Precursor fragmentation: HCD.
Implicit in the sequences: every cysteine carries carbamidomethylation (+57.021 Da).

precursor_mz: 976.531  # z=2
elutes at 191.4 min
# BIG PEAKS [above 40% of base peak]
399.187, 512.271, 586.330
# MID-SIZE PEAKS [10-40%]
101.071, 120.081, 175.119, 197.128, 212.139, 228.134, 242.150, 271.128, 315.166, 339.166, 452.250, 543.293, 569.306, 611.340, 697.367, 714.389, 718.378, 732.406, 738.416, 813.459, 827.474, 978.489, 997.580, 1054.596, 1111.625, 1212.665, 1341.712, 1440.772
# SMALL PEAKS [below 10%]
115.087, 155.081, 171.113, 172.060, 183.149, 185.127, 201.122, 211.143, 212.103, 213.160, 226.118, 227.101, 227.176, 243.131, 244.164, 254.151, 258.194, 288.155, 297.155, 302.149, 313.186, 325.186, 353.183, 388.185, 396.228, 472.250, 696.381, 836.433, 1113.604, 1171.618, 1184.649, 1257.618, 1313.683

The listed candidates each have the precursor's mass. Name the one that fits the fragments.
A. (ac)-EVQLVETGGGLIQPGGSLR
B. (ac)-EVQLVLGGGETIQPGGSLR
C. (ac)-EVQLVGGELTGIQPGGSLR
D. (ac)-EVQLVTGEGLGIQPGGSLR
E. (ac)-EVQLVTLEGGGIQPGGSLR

Answer: A ((ac)-EVQLVETGGGLIQPGGSLR). Matching b and y ions: 15 for A, 12 for B, 11 for C, 13 for D and 11 for E.

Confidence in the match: 0.99
Peak labels:
175.119	y1 +R
586.330	y6
714.389	y7 +Q
827.474	y8 +I
997.580	y10 +GL
1054.596	y11 +G
1111.625	y12 +G
1212.665	y13 +T
1341.712	y14 +E
1440.772	y15 +V
172.060	b1 +(ac)-E
271.128	b2 +V
399.187	b3 +Q
512.271	b4 +L
611.340	b5 +V
472.250	y5-NH3
569.306	y6-NH3
696.381	y7-H2O
697.367	y7-NH3
243.131	a2
155.081	PG internal
171.113	GL internal
201.122	SL internal
212.103	PGG internal
213.160	LV internal
226.118	QP internal
227.176	LI internal
228.134	VQ internal
242.150	QL internal
315.166	GGSL internal
101.071	imm. Q